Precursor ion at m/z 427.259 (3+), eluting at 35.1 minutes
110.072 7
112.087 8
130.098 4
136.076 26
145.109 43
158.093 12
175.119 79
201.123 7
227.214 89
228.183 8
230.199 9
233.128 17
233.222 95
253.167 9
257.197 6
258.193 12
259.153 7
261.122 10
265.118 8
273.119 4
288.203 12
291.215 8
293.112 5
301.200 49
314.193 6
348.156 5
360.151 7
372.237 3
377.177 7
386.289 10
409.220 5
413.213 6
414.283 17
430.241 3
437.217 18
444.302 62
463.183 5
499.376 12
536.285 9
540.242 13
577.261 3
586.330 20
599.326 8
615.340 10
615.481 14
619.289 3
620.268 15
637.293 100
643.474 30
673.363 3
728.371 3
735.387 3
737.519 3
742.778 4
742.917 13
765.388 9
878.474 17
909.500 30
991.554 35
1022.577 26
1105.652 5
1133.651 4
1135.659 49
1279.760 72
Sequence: [iTRAQ4plex]-LLK[iTRAQ4plex]PYSDR 99%
Modified residues: an iTRAQ 4-plex tag on the N-terminus and an iTRAQ 4-plex tag on K3; Elemental formula: C53[13C]6H98N14[15N]2O15; Calculated mass: 1278.7540 Da; Cleavages seen: 6 of 7; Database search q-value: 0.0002; Neutral mass: 1278.755 Da; Residues the ladder does not order: S6-D7
Annotated peaks: R-NH3 immonium (112.09), Y immonium (136.08), whole tag (145.11), y1-NH3 (158.09), y1 (175.12), a1 (230.20), b1 (258.19), y2-NH3 (273.12), int(PYS) (348.16), y3-NH3 (360.15), y3 (377.18), int(PYSD) (463.18), y4 (540.24), a3 (615.48), y5-H2O (619.29), y5-NH3 (620.27), y5 (637.29), b3 (643.47), y6 (909.50), y7 (1022.58), b7 (1105.65), precursor (1279.76)

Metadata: Taxonomy: Neisseria gonorrhoeae. Sample details: material: cells; medium: GC agar; time: 20 h growth; extract: whole-cell lysate, tryptic peptides; itraq channels: reference strain ATCC 49226 (114) and three cephalosporin-resistant clinical isolates (115, 116, 117). Digestion: trypsin. These spectra were measured on Q Exactive.